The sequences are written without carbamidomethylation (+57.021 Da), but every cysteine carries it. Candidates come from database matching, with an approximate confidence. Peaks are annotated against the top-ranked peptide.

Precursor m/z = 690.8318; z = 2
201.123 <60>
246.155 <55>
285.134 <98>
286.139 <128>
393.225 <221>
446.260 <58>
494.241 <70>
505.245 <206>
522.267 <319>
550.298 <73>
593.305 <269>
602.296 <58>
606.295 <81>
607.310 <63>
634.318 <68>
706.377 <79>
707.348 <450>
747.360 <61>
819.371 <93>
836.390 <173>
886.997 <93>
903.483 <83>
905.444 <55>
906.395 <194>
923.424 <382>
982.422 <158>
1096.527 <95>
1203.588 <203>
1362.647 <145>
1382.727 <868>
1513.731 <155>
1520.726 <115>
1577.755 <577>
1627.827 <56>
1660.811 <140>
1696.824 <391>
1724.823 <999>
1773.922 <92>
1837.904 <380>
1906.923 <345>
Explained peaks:
ion	m/z
y4+	505.25
y5+ +T	606.30
y8+ +DNF	982.42
b3+ +GLD	286.14
Top candidate: GLDIDNFTPM[Oxidation]NK - strong, 90%
Molecular formula: C59H93N15O21S | Error: +7.2 ppm | Bonds covered: 4 of 11 | Protein match: Protein kinase domain-containing protein (SMACR_04408, A0A8S8ZN98) | Residues: 354-365 | Species: Sordaria macrospora | Observed mass: 1379.649 Da

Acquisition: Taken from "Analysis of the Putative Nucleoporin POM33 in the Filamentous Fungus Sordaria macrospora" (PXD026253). Species: Sordaria macrospora. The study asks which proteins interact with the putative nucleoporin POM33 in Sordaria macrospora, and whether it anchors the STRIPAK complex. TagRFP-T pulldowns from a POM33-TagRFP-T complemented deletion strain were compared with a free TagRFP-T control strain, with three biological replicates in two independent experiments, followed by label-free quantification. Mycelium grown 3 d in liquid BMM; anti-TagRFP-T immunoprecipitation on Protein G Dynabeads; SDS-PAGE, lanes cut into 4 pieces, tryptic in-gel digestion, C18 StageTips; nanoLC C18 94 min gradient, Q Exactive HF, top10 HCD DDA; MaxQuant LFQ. Protein digestion was performed with trypsin. The peptides were measured on Q Exactive HF. Fragment peaks have been charge-reduced to 1+ wherever their charge could be determined.